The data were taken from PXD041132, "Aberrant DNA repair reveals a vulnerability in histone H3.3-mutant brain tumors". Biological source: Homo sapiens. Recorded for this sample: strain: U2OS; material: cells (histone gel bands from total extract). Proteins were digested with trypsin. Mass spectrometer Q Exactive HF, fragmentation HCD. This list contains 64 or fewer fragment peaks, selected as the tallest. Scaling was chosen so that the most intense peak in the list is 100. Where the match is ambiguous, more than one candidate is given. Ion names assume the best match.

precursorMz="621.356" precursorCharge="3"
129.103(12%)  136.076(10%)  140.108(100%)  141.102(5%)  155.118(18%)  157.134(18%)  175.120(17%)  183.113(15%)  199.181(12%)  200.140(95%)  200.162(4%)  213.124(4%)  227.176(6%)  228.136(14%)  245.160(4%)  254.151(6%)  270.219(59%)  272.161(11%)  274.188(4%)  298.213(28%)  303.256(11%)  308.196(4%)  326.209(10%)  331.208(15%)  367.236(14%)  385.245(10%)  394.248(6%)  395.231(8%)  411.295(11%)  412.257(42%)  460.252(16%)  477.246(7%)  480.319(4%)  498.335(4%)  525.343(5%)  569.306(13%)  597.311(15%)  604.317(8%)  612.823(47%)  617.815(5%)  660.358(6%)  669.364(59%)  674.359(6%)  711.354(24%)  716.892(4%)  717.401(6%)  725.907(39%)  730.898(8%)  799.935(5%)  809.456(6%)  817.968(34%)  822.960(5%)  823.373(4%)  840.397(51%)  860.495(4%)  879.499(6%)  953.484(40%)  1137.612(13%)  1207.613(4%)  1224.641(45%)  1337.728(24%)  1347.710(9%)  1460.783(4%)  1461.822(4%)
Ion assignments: 175.120 [y1 +R], 274.188 [y2 +V], 331.208 [y3 +G], 460.252 [y4 +E], 597.311 [y5 +H], 711.354 [y6 +N], 840.397 [y7 +E], 953.484 [y8 +I], 477.246 [y8^2+], 1137.612 [y9 +K(+56.03)], 569.306 [y9^2+], 1224.641 [y10 +S], 612.823 [y10^2+], 1337.728 [y11 +I], 669.364 [y11^2+], 725.907 [y12^2+ +I], 817.968 [y13^2+ +K(+56.03)], 228.136 [b2 +NI], 412.257 [b3 +K(+56.03)], 525.343 [b4 +I], 823.373 [y7-17], 1207.613 [y10-17], 660.358 [y11-18^2+], 717.401 [y12-17^2+], 809.456 [y13-17^2+], 394.248 [b3-18], 395.231 [b3-17], 200.140 [a2], 199.181 [int. II-28], 227.176 [int. II], 254.151 [int. SK(+56.03)-18], 270.219 [int. IK(+56.03)-28], 272.161 [int. SK(+56.03)], 298.213 [int. IK(+56.03)], 367.236 [int. ISK(+56.03)-18], 385.245 [int. ISK(+56.03)], 411.295 [int. IK(+56.03)I]
Proposed peptide: NIK(+56.03)IISK(+56.03)IENHEGVR
P(correct): 90%
Chemical formula: C82H140N24O25
Backbone bonds with an ion: 13 of 14
Organism: Homo sapiens
Measured neutral mass: 1861.046 Da